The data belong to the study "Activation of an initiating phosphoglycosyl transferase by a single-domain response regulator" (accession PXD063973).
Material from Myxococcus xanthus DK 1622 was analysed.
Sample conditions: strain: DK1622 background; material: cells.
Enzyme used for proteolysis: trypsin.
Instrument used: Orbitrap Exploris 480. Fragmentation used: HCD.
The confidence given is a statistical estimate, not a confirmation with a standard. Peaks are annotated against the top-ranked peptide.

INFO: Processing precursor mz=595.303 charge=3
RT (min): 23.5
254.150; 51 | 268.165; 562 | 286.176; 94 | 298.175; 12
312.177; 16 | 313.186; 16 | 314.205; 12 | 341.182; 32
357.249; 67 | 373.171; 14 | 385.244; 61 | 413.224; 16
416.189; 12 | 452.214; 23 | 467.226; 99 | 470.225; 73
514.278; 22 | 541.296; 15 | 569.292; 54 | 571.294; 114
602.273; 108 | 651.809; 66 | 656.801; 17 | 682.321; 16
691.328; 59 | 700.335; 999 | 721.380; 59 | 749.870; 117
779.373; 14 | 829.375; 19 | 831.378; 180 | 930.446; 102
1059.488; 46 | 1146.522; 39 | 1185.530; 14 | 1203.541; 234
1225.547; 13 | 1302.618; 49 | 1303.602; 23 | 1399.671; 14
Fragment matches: 312.177: y2, 413.224: y3, 514.278: y4, 571.294: y5, 700.335: y6, 831.378: y7, 416.189: y7^2, 930.446: y8, 1059.488: y9, 1146.522: y10, 1203.541: y11, 602.273: y11^2, 1302.618: y12, 651.809: y12^2, 1399.671: y13, 749.870: y14^2, 286.176: b3, 385.244: b4, 682.321: y6-18, 1185.530: y11-18, 691.328: y13-18^2, 268.165: b3-18, 357.249: a4, 254.150: internal PVG, 314.205: internal TLV, 341.182: internal PVGS, 373.171: internal VGSE, 470.225: internal PVGSE, 569.292: internal PVGSEV
Putative peptide: ATLVPVGSEVMEGTTHR
Probability correct: 0.99
Modifications: none; Formula: C75H126N22O26S; Explained intensity: 91%; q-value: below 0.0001; Protein's organism: Myxococcus xanthus; Measured neutral mass: 1782.887 Da